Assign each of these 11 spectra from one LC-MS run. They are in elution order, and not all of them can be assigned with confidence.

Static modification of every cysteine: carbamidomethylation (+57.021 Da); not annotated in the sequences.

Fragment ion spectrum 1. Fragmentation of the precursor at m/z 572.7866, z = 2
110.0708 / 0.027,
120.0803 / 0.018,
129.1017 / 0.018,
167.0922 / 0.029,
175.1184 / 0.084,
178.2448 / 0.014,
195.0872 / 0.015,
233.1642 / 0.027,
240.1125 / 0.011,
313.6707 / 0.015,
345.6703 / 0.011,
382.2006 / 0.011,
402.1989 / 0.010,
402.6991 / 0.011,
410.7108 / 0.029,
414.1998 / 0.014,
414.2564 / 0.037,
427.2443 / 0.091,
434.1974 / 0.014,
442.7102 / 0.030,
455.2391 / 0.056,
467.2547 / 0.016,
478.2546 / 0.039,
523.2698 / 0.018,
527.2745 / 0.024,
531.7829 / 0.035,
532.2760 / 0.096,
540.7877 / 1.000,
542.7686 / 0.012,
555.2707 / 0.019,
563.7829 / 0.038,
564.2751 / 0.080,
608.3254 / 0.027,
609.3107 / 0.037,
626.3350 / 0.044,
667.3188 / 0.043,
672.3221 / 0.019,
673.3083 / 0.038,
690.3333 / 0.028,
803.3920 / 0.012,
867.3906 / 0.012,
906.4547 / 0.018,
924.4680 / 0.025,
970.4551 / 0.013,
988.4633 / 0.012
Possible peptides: {"FLGHPDM(+15.99)RR": "very likely"}
PTMs: oxidation on M7
Observed mass: 1143.559 Da
Order not shown by the fragments: F1-L2, P5-D6, M7-R8
Annotation: 110.0708 Imm-H, 120.0803 Imm-F, 175.1184 y1, 233.1642 a2, 313.6707 y5-CH4SO++, 345.6703 y5++, 382.2006 y6-CH4SO++, 410.7108 y7-CH4SO++, 414.1998 y6++, 414.2564 y3-CH4SO, 427.2443 a4, 434.1974 y7-NH3++, 442.7102 y7++, 455.2391 b4, 478.2546 y3, 540.7877 p-CH4SO++, 563.7829 p-H2O++, 564.2751 p-NH3++, 626.3350 y5-CH4SO, 667.3188 b6, 672.3221 y5-H2O, 673.3083 y5-NH3, 690.3333 y5, 867.3906 y7-NH3, 906.4547 b8-CH4SO, 970.4551 b8

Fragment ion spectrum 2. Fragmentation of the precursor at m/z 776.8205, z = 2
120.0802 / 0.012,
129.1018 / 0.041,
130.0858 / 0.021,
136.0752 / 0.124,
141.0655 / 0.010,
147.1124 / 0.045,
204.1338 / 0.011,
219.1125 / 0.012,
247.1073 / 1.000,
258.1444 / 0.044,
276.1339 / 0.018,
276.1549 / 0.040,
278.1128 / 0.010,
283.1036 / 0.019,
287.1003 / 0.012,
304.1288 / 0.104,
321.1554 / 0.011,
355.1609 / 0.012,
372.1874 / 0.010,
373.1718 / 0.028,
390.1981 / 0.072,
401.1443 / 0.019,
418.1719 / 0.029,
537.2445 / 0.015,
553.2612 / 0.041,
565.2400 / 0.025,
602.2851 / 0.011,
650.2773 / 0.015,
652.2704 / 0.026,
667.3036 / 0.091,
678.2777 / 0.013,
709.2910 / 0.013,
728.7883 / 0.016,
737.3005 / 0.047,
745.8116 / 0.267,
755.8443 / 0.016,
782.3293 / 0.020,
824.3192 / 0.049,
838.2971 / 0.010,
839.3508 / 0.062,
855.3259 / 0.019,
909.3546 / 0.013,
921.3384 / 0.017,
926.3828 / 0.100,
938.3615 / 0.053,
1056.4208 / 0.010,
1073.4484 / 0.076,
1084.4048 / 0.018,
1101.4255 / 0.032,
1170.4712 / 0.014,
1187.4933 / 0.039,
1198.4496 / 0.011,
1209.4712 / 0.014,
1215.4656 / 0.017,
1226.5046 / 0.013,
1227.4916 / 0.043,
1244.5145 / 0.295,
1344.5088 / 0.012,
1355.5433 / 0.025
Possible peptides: not identified
Observed mass: 1551.626 Da

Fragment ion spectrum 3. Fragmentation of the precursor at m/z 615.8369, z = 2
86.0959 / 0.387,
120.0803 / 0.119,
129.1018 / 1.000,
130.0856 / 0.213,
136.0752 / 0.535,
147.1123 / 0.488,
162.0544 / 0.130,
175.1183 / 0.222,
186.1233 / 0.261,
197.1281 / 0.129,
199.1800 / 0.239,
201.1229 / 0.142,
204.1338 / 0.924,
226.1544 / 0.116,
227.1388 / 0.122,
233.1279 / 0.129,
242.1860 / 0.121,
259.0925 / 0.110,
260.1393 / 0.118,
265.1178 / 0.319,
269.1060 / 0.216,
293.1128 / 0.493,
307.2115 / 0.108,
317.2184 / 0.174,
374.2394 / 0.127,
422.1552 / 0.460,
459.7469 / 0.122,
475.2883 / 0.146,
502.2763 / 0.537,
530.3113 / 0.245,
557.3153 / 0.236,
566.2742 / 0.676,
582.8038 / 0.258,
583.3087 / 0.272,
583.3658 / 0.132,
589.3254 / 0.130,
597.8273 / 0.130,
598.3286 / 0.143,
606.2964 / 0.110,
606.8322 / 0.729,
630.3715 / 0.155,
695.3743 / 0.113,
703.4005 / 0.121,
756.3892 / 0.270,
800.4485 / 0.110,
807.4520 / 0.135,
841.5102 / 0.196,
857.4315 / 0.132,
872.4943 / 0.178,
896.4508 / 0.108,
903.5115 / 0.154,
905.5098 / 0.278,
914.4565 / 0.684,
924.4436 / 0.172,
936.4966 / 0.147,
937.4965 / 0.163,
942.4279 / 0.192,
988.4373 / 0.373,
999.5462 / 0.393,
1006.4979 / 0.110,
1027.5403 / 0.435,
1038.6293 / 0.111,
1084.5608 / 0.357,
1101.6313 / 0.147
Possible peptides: not identified
Observed mass: 1229.659 Da

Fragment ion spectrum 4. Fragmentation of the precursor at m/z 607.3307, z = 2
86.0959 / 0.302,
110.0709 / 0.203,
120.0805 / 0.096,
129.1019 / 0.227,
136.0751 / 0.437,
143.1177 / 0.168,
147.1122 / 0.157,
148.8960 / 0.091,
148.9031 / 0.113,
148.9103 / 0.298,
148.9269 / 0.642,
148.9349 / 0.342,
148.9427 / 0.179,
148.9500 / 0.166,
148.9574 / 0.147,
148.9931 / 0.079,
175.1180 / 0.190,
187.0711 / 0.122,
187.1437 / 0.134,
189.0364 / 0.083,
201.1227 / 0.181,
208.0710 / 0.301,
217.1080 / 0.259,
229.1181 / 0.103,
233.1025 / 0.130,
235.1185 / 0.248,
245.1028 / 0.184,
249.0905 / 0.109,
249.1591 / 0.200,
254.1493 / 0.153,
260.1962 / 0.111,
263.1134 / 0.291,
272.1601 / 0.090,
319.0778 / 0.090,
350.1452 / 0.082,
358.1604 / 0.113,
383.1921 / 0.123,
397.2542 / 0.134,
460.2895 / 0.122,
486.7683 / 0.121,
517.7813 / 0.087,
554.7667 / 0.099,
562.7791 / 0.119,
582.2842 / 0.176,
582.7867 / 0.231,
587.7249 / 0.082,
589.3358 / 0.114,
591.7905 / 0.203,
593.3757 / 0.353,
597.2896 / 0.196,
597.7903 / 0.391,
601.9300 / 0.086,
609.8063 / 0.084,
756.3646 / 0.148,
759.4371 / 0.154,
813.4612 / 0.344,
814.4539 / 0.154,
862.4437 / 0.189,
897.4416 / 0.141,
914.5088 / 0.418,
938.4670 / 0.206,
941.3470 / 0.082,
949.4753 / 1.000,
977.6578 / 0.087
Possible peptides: {"EGITGYPVHIK": "very likely"}
PTMs: none
Observed mass: 1212.647 Da
Order not shown by the fragments: E1-G2, G5-Y6, P7-V8
Annotation: 86.0959 Imm-L/I, 110.0709 Imm-H, 129.1019 y1-H2O, 136.0751 Imm-Y, 147.1122 y1, 187.0711 b2, 260.1962 y2, 272.1601 a3, 383.1921 b4-H2O, 397.2542 y3, 593.3757 y5, 813.4612 y7, 914.5088 y8

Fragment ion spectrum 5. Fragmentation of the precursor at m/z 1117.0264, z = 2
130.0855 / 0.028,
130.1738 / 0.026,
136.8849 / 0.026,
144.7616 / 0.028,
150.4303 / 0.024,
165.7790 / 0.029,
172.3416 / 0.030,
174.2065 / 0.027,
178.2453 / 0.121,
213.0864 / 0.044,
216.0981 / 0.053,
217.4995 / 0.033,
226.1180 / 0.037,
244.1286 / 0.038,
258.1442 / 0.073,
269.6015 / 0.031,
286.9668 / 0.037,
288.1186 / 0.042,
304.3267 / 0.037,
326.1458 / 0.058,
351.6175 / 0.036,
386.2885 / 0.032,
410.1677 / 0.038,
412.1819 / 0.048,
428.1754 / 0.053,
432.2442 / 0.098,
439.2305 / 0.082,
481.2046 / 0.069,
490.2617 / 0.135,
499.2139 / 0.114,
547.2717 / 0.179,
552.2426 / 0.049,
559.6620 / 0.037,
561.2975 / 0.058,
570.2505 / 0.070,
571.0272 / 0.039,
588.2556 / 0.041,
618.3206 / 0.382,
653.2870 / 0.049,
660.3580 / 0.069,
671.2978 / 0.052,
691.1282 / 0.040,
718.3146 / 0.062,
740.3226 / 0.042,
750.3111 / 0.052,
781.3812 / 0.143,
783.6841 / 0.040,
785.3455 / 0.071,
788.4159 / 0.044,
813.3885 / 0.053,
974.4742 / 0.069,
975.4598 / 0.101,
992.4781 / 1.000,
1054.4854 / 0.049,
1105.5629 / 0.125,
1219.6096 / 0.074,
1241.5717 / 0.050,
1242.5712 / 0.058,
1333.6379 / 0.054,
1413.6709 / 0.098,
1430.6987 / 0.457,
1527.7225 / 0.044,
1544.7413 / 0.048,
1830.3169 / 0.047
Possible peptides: unassigned
Observed mass: 2232.038 Da

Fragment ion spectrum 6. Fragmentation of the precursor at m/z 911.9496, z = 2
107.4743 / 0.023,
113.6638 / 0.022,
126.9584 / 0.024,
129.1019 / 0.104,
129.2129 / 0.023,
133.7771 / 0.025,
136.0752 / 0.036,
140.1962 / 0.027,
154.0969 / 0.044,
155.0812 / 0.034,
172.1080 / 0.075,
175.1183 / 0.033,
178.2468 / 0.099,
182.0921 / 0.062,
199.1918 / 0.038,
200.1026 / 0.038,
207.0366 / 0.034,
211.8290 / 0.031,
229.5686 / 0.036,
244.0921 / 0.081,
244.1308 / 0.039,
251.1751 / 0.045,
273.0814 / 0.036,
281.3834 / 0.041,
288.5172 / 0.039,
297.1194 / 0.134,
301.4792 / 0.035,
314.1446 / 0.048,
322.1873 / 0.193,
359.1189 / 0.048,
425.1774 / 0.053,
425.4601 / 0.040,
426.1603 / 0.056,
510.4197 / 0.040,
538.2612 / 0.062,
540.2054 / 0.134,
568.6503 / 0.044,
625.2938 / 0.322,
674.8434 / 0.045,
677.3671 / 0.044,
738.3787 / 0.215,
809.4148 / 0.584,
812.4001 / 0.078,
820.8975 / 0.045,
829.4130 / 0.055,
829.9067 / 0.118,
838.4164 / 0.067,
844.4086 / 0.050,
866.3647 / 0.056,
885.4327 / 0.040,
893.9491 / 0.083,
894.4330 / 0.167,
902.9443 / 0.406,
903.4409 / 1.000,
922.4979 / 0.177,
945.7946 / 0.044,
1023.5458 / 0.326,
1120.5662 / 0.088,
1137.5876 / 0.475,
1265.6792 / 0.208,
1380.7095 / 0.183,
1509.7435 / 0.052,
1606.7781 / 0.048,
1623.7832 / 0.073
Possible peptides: unassigned
Observed mass: 1821.885 Da

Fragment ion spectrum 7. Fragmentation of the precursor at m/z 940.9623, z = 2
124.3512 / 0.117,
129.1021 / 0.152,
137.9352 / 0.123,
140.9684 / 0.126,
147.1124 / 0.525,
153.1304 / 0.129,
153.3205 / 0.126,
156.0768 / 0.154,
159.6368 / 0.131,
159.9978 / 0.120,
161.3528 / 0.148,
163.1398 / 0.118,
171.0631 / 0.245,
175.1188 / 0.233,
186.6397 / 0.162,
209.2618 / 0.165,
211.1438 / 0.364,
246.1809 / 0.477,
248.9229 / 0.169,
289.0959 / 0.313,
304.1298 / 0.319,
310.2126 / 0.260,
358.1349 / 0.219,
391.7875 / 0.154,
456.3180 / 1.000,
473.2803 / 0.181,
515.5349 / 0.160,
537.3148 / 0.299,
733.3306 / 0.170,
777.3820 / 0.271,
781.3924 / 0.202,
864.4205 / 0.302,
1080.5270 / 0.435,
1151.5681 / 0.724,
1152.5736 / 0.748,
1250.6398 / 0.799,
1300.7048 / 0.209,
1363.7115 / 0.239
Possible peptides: {"GACQTLVAEAVEDSFKR": "near certain"}
PTMs: only the fixed ones
Observed mass: 1879.910 Da
Order not shown by the fragments: G1-C3, Q4-T5, E9-V11, E12-D13, S14-K16
Annotation: 175.1188 y1, 289.0959 b3, 537.3148 y4, 781.3924 y6, 1080.5270 y9, 1151.5681 y10, 1152.5736 y10 isotope, 1250.6398 y11, 1363.7115 y12

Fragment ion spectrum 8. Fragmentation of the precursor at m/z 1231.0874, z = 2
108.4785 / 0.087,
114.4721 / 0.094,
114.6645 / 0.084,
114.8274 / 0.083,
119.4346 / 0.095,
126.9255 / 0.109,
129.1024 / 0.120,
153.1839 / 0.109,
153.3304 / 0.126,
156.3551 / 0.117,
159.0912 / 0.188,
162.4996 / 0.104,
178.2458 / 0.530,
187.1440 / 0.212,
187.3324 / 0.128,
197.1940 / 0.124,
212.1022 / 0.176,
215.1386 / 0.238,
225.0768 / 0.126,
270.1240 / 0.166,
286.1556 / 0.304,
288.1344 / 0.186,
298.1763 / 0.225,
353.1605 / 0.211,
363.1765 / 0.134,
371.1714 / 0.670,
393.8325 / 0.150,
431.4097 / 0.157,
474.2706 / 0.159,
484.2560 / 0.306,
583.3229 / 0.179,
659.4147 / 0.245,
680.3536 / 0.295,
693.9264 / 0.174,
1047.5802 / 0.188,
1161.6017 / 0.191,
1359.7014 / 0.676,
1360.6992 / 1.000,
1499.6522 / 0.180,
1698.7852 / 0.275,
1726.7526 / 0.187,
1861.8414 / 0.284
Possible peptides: none found
Observed mass: 2460.160 Da

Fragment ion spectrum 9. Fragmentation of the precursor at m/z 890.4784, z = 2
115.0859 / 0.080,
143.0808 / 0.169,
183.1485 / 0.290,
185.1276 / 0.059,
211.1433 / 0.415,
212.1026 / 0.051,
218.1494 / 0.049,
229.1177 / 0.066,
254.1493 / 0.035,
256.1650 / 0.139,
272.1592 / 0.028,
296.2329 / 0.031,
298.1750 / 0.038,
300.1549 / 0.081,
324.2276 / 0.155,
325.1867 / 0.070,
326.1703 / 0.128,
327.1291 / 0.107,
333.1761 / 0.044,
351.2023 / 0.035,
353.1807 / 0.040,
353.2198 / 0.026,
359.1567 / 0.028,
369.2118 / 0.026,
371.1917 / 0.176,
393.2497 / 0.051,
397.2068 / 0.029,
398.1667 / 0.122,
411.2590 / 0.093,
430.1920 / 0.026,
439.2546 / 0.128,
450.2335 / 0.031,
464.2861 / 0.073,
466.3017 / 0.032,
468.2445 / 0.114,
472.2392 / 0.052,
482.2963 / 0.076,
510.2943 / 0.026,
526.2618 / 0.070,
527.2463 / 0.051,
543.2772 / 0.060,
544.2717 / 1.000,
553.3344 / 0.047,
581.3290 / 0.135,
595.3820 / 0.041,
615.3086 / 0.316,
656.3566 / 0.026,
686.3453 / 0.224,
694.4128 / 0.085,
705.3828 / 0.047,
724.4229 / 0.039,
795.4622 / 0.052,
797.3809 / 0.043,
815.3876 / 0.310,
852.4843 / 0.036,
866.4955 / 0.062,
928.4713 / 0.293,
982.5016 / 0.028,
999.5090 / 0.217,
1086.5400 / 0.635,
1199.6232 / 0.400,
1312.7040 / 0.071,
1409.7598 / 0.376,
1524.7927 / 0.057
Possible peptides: unidentified
Observed mass: 1778.942 Da
A peptide near this m/z would explain some peaks: AALNPIISAIEAAPNDAK, charge 2, m/z 889.99; its peaks: 143.0808 b2, 218.1494 y2, 256.1650 b3, 333.1761 y3, 544.2717 y5, 615.3086 y6, 686.3453 y7, 815.3876 y8, 928.4713 y9, 999.5090 y10, 1086.5400 y11, 1199.6232 y12, 1312.7040 y13, 1409.7598 y14

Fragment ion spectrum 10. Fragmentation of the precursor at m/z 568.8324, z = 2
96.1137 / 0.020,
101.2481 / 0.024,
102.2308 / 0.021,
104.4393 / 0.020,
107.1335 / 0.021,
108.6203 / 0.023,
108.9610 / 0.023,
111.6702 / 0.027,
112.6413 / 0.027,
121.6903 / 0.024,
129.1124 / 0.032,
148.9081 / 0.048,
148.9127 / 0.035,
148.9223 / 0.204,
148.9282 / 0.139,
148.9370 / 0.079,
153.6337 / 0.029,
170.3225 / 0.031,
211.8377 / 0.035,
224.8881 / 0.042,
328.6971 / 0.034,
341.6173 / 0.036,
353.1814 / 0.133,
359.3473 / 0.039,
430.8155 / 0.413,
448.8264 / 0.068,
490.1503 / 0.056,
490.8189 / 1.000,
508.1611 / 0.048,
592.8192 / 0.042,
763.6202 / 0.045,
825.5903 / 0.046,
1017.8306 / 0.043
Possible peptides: unidentified
Observed mass: 1135.650 Da

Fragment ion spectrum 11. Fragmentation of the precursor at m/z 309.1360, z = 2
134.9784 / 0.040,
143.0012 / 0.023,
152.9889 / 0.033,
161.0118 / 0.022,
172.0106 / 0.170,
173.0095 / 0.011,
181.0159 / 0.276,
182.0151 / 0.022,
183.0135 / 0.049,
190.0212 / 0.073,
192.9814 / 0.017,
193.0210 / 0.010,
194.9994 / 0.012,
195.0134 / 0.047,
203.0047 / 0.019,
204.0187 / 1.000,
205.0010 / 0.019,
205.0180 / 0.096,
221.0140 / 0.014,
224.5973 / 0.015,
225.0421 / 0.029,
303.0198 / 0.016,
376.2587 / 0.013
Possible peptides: none found
Observed mass: 616.257 Da

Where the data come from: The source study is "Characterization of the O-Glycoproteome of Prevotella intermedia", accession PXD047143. The biological material was derived from Prevotella intermedia ATCC 25611 = DSM 20706. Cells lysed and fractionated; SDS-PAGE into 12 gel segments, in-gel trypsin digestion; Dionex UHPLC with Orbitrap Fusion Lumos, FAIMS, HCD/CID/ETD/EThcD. Recorded for this sample: strain: ATCC 25611. The digest was prepared with trypsin. These spectra were measured on Orbitrap Fusion Lumos.